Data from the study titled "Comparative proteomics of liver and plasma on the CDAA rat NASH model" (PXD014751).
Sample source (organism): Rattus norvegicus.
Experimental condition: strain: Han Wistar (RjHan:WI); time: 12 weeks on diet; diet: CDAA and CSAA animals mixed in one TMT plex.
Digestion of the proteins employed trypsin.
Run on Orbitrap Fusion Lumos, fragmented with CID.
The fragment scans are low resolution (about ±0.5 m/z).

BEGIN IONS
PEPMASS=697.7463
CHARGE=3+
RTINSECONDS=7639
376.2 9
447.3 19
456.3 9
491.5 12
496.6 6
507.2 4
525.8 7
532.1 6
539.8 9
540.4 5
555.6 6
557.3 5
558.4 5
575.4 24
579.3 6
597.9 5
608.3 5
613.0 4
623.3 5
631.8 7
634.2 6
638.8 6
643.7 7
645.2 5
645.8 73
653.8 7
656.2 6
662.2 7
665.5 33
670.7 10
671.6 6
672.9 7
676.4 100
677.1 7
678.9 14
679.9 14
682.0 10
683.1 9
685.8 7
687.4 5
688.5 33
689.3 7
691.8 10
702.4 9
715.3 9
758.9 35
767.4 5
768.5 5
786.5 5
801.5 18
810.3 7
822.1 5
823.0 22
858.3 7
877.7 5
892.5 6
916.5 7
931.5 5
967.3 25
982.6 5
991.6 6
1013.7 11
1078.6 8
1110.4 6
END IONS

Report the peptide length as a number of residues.
Peptide length = 15 residues.

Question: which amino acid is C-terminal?
Lysine (K).

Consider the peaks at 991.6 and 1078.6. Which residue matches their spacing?
A residue mass of 87.0, that of serine (S), matches the observed gap of 87.0.

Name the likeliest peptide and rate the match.
(+229.16)-SRPPPINSPDILQAK(+229.16)
Reliability: 0.99

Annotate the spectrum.
ion	m/z
y1	376.2
y2	447.3
b2-NH3	456.3
b8^2	539.8
y3	575.4
b10^2	645.8
y4	688.5
y4 iso1	689.3
p-H2O^3	691.8
b11^2	702.4
b12^2	758.9
y5	801.5
b13^2	823.0
y6	916.5
b7	991.6
y7	1013.7
b8	1078.6

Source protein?
Poly [ADP-ribose] polymerase (Parp3, A0A8I5ZLL0), residues 261 to 275.

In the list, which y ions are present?
y1, y2, y3, y4, y5, y6 and y7.

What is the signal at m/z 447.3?
The ion y2 gives the peak at m/z 447.3; it corresponds to the last 2 residues (AK), charge 1+.